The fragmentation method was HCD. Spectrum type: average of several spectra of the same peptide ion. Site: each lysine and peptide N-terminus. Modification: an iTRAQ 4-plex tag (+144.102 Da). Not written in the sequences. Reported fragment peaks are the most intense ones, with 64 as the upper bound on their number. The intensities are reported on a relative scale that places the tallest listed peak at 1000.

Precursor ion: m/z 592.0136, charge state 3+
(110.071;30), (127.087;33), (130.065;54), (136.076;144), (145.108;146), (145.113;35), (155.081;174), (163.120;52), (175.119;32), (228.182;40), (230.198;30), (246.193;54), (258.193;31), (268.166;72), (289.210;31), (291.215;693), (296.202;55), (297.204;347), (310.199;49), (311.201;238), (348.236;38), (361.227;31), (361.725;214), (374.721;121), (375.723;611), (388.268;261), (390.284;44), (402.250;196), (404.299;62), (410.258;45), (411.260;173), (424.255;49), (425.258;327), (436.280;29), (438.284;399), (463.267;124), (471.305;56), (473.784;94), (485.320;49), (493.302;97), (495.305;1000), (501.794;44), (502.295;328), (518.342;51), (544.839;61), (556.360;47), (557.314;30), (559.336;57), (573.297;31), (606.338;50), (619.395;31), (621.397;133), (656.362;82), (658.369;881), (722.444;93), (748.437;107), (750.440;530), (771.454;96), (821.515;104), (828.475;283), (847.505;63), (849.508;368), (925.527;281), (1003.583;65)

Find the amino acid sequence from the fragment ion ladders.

The precursor is at m/z 592.0136, its charge is 3+, and its neutral mass is 1773.019 Da.

From a start of water plus a proton (19.018), the y ions read from the C-terminal end:
y1 291.215: +272.197 = K(+144.10)
y2 438.284: +147.069 = F
y3 495.305: +57.021 = G
y4 658.369: +163.064 = Y
y5 771.454: +113.085 = L/I
y6 828.475: +57.021 = G
y7 925.527: +97.052 = P
Beyond the last y ion, up to the whole peptide (MH+): 848.50 = residues not identified by this step

b ladder (N-terminus first), start = proton (1.007):
b ion 621.397: +620.390 = residues not identified by this step
b ion 750.440: +129.043 = E
b ion 849.508: +99.068 = V
b ion 1003.583: +154.075 = a gap consistent with G + P

Putting the steps together: [620.390 Da]EVPGLYGFK. This is not a full sequence. L stands for leucine or isoleucine, which have the same mass.

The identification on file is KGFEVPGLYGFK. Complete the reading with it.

[+144.1021]-K[+144.1021]GF weighs 620.389, for the gap of 620.390.
Whole peptide: calculated 1773.019 Da, measured 1773.019.

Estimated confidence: confident
Fragment ions: int. PG-CO at 127.09, immonium Y at 136.08, cleaved tag at 145.11, int. PG at 155.08, int. PGL at 268.17, y1 at 291.22, b3²⁺ at 311.20, b4²⁺ at 375.72, b5²⁺ at 425.26, y2 at 438.28, y7²⁺ at 463.27, b6²⁺ at 473.78, y3 at 495.31, b7²⁺ at 502.30, b3 at 621.40, y4 at 658.37, a4 at 722.44, b4 at 750.44, y5 at 771.45, a5 at 821.52, y6 at 828.48, b5 at 849.51, y7 at 925.53, b7 at 1003.58